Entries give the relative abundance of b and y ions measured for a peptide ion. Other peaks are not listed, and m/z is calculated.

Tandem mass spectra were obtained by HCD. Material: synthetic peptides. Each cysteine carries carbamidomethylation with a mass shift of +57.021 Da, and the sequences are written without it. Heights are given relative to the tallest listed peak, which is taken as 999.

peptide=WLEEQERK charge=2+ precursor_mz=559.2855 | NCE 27
147.113	30	y1
300.171	240	b2
303.214	90	y2
409.704	140	y6++
429.213	70	b3
432.257	40	y3
466.246	180	y7++
486.233	10	b7++
558.256	30	b4
560.315	100	y4
689.358	220	y5
815.357	30	b6
818.400	999	y6
931.484	260	y7
971.458	30	b7

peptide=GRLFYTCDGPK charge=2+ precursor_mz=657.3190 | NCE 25
147.113	30	y1
214.130	60	b2
244.166	140	y2
301.187	999	y3
327.214	20	b3
416.214	50	y4
474.282	40	b4
576.245	50	y5
628.808	20	y10++
637.346	60	b5
677.292	80	y6
738.393	40	b6
840.356	90	y7
987.424	60	y8
1013.451	849	b8
1070.472	180	b9
1100.508	100	y9

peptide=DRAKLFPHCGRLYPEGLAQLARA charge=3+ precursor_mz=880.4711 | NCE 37
246.156	136	y2
272.135	272	b2
471.267	136	b4
483.269	227	b8++
558.336	91	y5
584.352	136	b5
669.846	227	b11++
731.420	363	b6
757.926	182	y14++
799.478	409	y8
807.920	182	b13++
837.941	182	y15++
949.478	318	b16++
954.997	681	y17++
1006.020	136	b17++
1025.574	999	y10
1028.531	500	y18++
1041.539	318	b18++
1085.073	409	y19++
1105.568	318	b19++
1149.120	272	y20++
1184.639	318	y21++
1188.637	272	y11

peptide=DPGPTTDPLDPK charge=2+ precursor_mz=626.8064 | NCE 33
147.113	80	y1
213.087	130	b2
244.166	999	y2
270.108	80	b3
359.193	30	y3
367.161	10	b4
468.209	30	b5
492.256	70	y9++
520.767	10	y10++
569.329	240	y5
785.404	70	y7
886.452	60	y8
894.420	70	b9
983.504	80	y9
1009.447	100	b10
1040.526	90	y10

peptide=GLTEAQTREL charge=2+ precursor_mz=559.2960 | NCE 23
132.102	86	y1
171.113	284	b2
261.145	99	y2
272.160	308	b3
359.198	12	y6++
401.203	123	b4
417.246	197	y3
423.719	37	y7++
429.227	99	b8++
472.240	173	b5
474.243	999	y8++
493.749	247	b9++
518.293	432	y4
530.785	25	y9++
600.299	111	b6
646.352	654	y5
701.346	62	b7
717.389	888	y6
846.432	469	y7
857.448	271	b8
947.479	432	y8
986.490	111	b9

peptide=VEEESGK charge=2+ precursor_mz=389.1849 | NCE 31
147.113	160	y1
204.134	220	y2
229.118	300	b2
291.166	539	y3
420.209	240	y4
549.251	849	y5
678.294	999	y6